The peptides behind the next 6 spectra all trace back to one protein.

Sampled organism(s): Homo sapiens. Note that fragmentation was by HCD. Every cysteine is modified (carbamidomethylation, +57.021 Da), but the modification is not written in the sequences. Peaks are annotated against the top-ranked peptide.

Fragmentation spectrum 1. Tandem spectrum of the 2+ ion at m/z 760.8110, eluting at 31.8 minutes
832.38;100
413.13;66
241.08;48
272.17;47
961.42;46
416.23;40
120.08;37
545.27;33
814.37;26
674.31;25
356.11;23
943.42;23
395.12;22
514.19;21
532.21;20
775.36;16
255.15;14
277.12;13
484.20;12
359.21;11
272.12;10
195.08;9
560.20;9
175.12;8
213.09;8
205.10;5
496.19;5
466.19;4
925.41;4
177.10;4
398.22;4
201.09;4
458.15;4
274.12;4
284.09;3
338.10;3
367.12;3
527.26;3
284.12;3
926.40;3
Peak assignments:
- 175.12: y1
- 272.17: y2
- 359.21: y3
- 416.23: y4
- 545.27: y5
- 674.31: y6
- 775.36: y7
- 832.38: y8
- 961.42: y9
- 241.08: b2
- 356.11: b3
- 413.13: b4
- 560.20: b5
- 255.15: y2-NH3
- 398.22: y4-H2O
- 527.26: y5-H2O
- 814.37: y8-H2O
- 943.42: y9-H2O
- 338.10: b3-H2O
- 395.12: b4-H2O
- 213.09: a2
- 532.21: a5
- 177.10: int. GF-CO
- 205.10: int. GF
- 277.12: int. FE
- 120.08: F immonium
Top hit: (pyro)-QEDGFEGTEEGSPR
Probability correct: 99%

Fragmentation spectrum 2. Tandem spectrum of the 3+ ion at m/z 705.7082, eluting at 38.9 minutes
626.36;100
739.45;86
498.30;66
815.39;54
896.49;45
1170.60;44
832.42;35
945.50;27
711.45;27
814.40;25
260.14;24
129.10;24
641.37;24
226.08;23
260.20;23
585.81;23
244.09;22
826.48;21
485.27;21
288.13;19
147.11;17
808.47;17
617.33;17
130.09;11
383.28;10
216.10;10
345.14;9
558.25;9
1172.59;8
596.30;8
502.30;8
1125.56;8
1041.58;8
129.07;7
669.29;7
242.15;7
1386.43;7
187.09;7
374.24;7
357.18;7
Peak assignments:
- 147.11: y1
- 260.20: y2
- 374.24: y3
- 502.30: y4
- 617.33: y5
- 832.42: y7
- 945.50: y8
- 383.28: b3
- 498.30: b4
- 626.36: b5
- 739.45: b6
- 826.48: b7
- 1041.58: b9
- 1170.60: b10
- 585.81: b10²⁺
- 129.10: y1-H2O
- 130.09: y1-NH3
- 485.27: y4-NH3
- 814.40: y7-H2O
- 815.39: y7-NH3
- 808.47: b7-H2O
- 711.45: a6
- 216.10: int. TN
- 242.15: int. QI
- 244.09: int. N(deam)Q
- 345.14: int. TNE
- 357.18: int. IN(deam)Q
Top hit: RIIN(deam)QISTNEIQSDQNLK
Probability correct: 98%

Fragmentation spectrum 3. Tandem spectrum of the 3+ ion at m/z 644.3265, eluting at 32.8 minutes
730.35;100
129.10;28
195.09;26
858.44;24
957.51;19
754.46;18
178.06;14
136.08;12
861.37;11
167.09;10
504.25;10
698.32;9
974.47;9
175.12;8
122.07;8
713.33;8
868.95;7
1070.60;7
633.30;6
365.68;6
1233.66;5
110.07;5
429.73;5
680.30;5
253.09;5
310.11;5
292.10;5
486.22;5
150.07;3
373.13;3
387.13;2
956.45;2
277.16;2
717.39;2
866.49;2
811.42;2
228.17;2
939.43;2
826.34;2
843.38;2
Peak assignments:
- 175.12: y1
- 504.25: y4
- 633.30: y5
- 730.35: y6
- 365.68: y6²⁺
- 858.44: y7
- 429.73: y7²⁺
- 957.51: y8
- 1070.60: y9
- 1233.66: y10
- 717.39: y12²⁺
- 868.95: y15²⁺
- 195.09: b2
- 310.11: b3
- 698.32: b7
- 974.47: b9
- 713.33: y6-NH3
- 292.10: b3-H2O
- 680.30: b7-H2O
- 956.45: b9-H2O
- 167.09: a2
- 228.17: int. VK
- 253.09: int. HD
- 277.16: int. IY
- 110.07: H immonium
- 136.08: Y immonium
Top hit: GHDTSSIYLVKPENTNR
Probability correct: 99%

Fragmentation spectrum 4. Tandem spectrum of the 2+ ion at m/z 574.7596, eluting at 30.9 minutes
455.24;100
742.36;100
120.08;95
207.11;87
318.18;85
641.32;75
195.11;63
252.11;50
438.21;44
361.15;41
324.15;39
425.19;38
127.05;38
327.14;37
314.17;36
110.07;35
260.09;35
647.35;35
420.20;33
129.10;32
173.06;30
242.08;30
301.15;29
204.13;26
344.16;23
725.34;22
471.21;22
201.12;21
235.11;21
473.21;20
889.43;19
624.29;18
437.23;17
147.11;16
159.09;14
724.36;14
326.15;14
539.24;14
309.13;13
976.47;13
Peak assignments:
- 147.11: y1
- 204.13: y2
- 318.18: y3
- 455.24: y4
- 641.32: y5
- 742.36: y6
- 889.43: y7
- 976.47: y8
- 173.06: b2
- 260.09: b3
- 129.10: y1-H2O
- 301.15: y3-NH3
- 438.21: y4-NH3
- 624.29: y5-NH3
- 724.36: y6-H2O
- 725.34: y6-NH3
- 242.08: b3-H2O
- 207.11: int. SF-CO
- 235.11: int. SF
- 252.11: int. HN
- 309.13: int. HNG
- 324.15: int. WH
- 425.19: int. TWH
- 539.24: int. TWHN
- 110.07: H immonium
- 120.08: F immonium
- 159.09: W immonium
Top hit: GDSFTWHNGK
Probability correct: 99%

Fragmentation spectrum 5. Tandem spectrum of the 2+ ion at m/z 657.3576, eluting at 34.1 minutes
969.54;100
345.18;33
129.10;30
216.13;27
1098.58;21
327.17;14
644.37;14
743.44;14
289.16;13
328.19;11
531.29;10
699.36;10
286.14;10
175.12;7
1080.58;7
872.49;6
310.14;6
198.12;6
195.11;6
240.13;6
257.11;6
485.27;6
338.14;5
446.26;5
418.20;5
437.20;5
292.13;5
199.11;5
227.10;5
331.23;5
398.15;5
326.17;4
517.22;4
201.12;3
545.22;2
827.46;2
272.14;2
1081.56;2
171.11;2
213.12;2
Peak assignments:
- 175.12: y1
- 289.16: y2
- 418.20: y3
- 531.29: y4
- 644.37: y5
- 743.44: y6
- 872.49: y7
- 969.54: y8
- 485.27: y8²⁺
- 1098.58: y9
- 216.13: b2
- 345.18: b3
- 286.14: b5²⁺
- 272.14: y2-NH3
- 1080.58: y9-H2O
- 1081.56: y9-NH3
- 198.12: b2-H2O
- 199.11: b2-NH3
- 327.17: b3-H2O
- 227.10: int. EP
- 326.17: int. PEV
Top hit: SKEPEVLLENR
Probability correct: 99%

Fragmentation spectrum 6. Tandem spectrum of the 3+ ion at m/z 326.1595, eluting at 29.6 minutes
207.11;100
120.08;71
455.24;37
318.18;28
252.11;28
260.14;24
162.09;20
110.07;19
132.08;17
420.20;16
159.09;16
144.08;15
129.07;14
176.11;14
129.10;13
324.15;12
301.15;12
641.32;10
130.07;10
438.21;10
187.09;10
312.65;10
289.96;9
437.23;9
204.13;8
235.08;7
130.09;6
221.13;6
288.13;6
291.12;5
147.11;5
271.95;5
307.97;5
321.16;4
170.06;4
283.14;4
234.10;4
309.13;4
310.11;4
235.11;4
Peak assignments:
- 147.11: y1
- 204.13: y2
- 318.18: y3
- 455.24: y4
- 641.32: y5
- 321.16: y5²⁺
- 235.11: b2
- 129.10: y1-H2O
- 130.09: y1-NH3
- 301.15: y3-NH3
- 437.23: y4-H2O
- 438.21: y4-NH3
- 312.65: y5-NH3²⁺
- 207.11: a2
- 252.11: int. HN
- 260.14: int. TW-CO
- 288.13: int. TW
- 309.13: int. HNG
- 324.15: int. WH
- 110.07: H immonium
- 120.08: F immonium
- 159.09: W immonium
Top hit: SFTWHNGK
Probability correct: 99%

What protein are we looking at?
Angiopoietin-related protein 2 (ANGPTL2, Q9UKU9).

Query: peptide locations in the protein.
QEDGFEGTEEGSPR (23-36), SKEPEVLLENR (73-83), RIINQISTNEIQSDQNLK (232-249), GHDTSSIYLVKPENTNR (285-301), GDSFTWHNGK (405-414), SFTWHNGK (407-414).

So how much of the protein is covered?
Residue count: 70 covered of 493 total (14%).